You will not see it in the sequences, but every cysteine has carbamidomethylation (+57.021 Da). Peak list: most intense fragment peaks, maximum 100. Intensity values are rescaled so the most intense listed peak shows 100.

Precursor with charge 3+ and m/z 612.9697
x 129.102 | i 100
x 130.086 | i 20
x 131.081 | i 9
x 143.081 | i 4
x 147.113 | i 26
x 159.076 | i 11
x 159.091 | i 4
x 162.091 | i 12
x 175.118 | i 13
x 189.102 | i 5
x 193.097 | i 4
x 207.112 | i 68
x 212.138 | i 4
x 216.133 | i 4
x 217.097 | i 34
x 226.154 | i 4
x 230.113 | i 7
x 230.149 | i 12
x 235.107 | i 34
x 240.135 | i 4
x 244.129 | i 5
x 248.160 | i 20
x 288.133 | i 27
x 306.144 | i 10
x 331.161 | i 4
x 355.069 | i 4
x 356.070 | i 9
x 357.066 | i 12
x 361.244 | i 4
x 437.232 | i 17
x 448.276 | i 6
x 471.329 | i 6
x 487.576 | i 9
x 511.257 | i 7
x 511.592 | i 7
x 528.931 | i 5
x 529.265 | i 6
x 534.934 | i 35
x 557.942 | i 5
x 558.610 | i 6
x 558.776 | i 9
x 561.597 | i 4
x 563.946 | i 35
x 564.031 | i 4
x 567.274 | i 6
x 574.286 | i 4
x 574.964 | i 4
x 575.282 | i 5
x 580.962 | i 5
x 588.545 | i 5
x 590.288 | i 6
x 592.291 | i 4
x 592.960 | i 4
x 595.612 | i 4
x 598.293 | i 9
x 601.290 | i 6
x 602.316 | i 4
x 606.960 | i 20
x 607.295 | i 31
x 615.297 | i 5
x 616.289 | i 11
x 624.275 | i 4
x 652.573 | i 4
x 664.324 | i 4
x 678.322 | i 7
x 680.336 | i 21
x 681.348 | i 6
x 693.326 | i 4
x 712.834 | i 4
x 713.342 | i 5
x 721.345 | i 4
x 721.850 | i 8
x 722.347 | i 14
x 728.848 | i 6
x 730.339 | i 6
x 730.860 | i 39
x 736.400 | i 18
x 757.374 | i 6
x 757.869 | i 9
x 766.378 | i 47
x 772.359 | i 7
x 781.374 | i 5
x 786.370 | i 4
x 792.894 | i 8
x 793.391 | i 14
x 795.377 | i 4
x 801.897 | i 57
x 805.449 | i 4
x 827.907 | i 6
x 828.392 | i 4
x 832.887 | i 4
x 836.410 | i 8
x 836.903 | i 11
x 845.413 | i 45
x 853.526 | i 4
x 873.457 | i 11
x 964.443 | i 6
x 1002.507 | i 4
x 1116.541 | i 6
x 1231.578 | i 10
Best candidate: FSAATKDNEHKCSLTK
Assignment confidence: high, 99%
PTMs: only the fixed ones; Elemental formula: C77H125N23O27S; Precursor error: +2.0 ppm; Matched intensity: 78%; Backbone bonds with an ion: 15 of 15; Species: Mus musculus; Precursor neutral mass: 1835.887 Da
Annotation:
m/z 147.113: y1
m/z 248.160: y2
m/z 361.244: y3
m/z 448.276: y4
m/z 736.400: y6
m/z 873.457: y7
m/z 437.232: y7++
m/z 1002.507: y8
m/z 1116.541: y9
m/z 558.776: y9++
m/z 1231.578: y10
m/z 616.289: y10++
m/z 680.336: y11++
m/z 730.860: y12++
m/z 766.378: y13++
m/z 511.257: y13+++
m/z 801.897: y14++
m/z 534.934: y14+++
m/z 845.413: y15++
m/z 563.946: y15+++
m/z 235.107: b2
m/z 306.144: b3
m/z 721.345: b7
m/z 964.443: b9
m/z 615.297: b11++
m/z 795.377: b14++
m/z 129.102: y1-H2O
m/z 130.086: y1-NH3
m/z 230.149: y2-H2O
m/z 721.850: y12-H2O++
m/z 722.347: y12-NH3++
m/z 757.374: y13-H2O++
m/z 757.869: y13-NH3++
m/z 792.894: y14-H2O++
m/z 793.391: y14-NH3++
m/z 836.410: y15-H2O++
m/z 217.097: b2-H2O
m/z 288.133: b3-H2O
m/z 786.370: b14-H2O++
m/z 207.112: a2
m/z 606.960: precursor-H2O+++
m/z 607.295: precursor-NH3+++
m/z 131.081: int. SA-CO
m/z 143.081: int. AA
m/z 159.076: int. SA
m/z 216.133: int. KD-CO
m/z 230.113: int. SAA
m/z 244.129: int. KD
m/z 331.161: int. SAAT
m/z 511.592: y13+++ isotope
m/z 836.903: y15-H2O++ isotope

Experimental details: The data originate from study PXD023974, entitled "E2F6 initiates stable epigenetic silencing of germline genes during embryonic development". Taxonomy: Mus musculus. Conditions of this sample: strain: E14TG2a embryonic stem cells; material: nuclear extract; genotype: 3xHA-E2F6 expressing; treatment: anti-HA immunoprecipitation. MS/MS acquired on Q Exactive Plus.